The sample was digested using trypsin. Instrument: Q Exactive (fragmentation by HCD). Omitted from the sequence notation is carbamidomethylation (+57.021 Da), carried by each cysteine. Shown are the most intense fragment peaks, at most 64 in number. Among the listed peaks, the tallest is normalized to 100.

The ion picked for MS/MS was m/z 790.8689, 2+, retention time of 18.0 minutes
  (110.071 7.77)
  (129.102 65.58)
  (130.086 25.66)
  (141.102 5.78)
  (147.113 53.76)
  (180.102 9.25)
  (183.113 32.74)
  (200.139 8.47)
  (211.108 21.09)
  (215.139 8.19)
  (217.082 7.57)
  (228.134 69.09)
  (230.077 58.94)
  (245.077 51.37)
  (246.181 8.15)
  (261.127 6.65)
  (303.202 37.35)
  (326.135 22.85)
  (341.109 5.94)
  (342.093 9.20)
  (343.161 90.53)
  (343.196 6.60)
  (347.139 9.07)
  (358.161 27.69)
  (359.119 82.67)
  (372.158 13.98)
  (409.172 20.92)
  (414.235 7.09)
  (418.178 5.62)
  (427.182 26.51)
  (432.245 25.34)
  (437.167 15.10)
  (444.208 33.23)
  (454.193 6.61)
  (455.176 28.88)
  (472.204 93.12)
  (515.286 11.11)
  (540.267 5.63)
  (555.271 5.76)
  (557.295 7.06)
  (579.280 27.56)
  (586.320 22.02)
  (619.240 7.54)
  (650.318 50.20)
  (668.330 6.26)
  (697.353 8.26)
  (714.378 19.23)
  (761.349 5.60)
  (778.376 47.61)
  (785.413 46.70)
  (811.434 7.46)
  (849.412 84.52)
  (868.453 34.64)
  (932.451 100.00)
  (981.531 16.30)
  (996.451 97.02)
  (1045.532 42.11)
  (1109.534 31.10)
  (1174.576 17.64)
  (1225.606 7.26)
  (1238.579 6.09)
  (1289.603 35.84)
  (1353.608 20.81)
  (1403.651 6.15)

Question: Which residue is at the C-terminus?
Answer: K, lysine.

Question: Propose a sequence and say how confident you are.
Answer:
#1 INDEIM(+15.99)AQAM(+15.99)EGVK (confidence 99%)

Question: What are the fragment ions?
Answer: 129.102 (y1-H2O); 130.086 (y1-NH3); 147.113 (y1); 200.139 (a2); 211.108 (b2-NH3); 217.082 (internal-DE-CO); 228.134 (b2); 230.077 (internal-ND); 245.077 (internal-DE); 246.181 (y2); 261.127 (internal-IM(+15.99)); 303.202 (y3); 326.135 (b3-NH3); 341.109 (internal-NDE-H2O); 343.161 (b3); 347.139 (internal-M(+15.99)AQ); 358.161 (internal-DEI); 359.119 (internal-NDE); 414.235 (y4-H2O); 418.178 (internal-M(+15.99)AQA); 432.245 (y4); 444.208 (a4); 454.193 (b4-H2O); 455.176 (b4-NH3); 472.204 (b4); 555.271 (y10++); 579.280 (y5); 586.320 (y6-CH4SO); 650.318 (y6); 668.330 (b6-CH4SO); 714.378 (y7-CH4SO); 761.349 (y7-NH3); 778.376 (y7); 785.413 (y8-CH4SO); 849.412 (y8); 932.451 (y9-CH4SO); 996.451 (y9); 1045.532 (y10-CH4SO); 1109.534 (y10); 1174.576 (y11-CH4SO); 1238.579 (y11); 1289.603 (y12-CH4SO); 1353.608 (y12); 1403.651 (y13-CH4SO)

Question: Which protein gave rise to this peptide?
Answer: Pyruvate, phosphate dikinase (ppdK, A0AAQ2UFV3), residues 58 to 71; the same sequence is also encoded elsewhere (other genes: 1).